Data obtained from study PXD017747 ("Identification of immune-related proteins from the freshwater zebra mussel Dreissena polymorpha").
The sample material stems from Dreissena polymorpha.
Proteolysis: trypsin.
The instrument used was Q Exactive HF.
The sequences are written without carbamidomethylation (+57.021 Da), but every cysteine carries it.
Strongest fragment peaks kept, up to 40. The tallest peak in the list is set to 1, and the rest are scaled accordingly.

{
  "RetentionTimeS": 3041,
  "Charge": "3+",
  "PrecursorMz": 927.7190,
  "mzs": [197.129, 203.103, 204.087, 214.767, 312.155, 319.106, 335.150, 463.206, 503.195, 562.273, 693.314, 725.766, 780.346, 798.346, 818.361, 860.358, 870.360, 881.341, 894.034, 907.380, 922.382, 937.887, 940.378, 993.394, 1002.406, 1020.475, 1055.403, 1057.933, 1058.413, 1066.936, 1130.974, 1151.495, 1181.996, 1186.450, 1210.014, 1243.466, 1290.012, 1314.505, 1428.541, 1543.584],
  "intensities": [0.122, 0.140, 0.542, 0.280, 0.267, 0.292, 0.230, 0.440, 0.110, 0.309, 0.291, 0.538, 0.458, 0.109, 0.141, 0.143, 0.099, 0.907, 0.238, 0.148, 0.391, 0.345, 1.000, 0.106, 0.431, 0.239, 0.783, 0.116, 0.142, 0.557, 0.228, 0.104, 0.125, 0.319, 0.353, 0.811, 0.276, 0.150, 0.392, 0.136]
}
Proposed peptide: TTCGTKEEIPVDNAGMDCSMVQCR and a sodium ion in place of a proton (+21.982 Da), position not fixed by the fragments, probability 90%
Protein match: Alpha-2-macroglobulin (DPMN_107739, A0A9D4K7I7)
Residues: 1602-1625
Observed mass: 2780.135 Da
Fragment ions:
int. PV 197.129
b2 203.103
int. TCG 319.106
y2 335.150
y3 463.206
b5-H2O 503.195
y4 562.273
y5 693.314
y6 780.346
b15++ 798.346
y15++ 881.341
y23+++ 894.034
b8 907.380
y7-H2O 922.382
y16++ 937.887
y7 940.378
y17-H2O++ 993.394
y17++ 1002.406
b9 1020.475
y8 1055.403
y18-H2O++ 1057.933
y18-NH3++ 1058.413
y18++ 1066.936
y19++ 1130.974
y9 1186.450
y21++ 1210.014
y10 1243.466
y22++ 1290.012
y11 1314.505
y12 1428.541